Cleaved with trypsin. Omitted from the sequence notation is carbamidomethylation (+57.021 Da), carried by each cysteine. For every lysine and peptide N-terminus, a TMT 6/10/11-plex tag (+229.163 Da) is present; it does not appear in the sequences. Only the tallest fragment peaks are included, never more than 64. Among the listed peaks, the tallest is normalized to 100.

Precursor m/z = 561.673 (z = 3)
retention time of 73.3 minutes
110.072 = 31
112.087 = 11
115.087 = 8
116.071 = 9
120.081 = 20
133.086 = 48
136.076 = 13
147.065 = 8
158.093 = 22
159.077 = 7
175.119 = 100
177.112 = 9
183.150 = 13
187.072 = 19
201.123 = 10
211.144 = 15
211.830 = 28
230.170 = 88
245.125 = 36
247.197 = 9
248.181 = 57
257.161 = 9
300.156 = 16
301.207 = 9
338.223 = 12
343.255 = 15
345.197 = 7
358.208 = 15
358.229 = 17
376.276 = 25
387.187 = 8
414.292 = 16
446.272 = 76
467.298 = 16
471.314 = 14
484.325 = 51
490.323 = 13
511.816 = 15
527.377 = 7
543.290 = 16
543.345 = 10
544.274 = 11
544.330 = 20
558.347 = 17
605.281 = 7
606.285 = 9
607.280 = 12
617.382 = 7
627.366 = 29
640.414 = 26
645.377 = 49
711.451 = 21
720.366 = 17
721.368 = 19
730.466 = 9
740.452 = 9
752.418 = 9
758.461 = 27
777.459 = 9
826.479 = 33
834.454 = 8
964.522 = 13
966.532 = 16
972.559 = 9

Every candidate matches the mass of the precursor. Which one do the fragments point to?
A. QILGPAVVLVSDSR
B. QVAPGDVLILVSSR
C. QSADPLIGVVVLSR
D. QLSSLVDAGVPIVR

It is D, QLSSLVDAGVPIVR.

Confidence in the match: almost certain
Fragment assignments:
- 175.119: y1+
- 484.325: y4+
- 640.414: y6+
- 711.451: y7+
- 826.479: y8+
- 358.229: b1+
- 471.314: b2+
- 558.347: b3+
- 645.377: b4+
- 758.461: b5+
- 972.559: b7+
- 158.093: y1-NH3+
- 257.161: y2-NH3+
- 467.298: y4-NH3+
- 627.366: b4-H2O+
- 740.452: b5-H2O+
- 617.382: a4+
- 730.466: a5+
- 112.087: imm. R-NH3
- 230.170: cleaved tag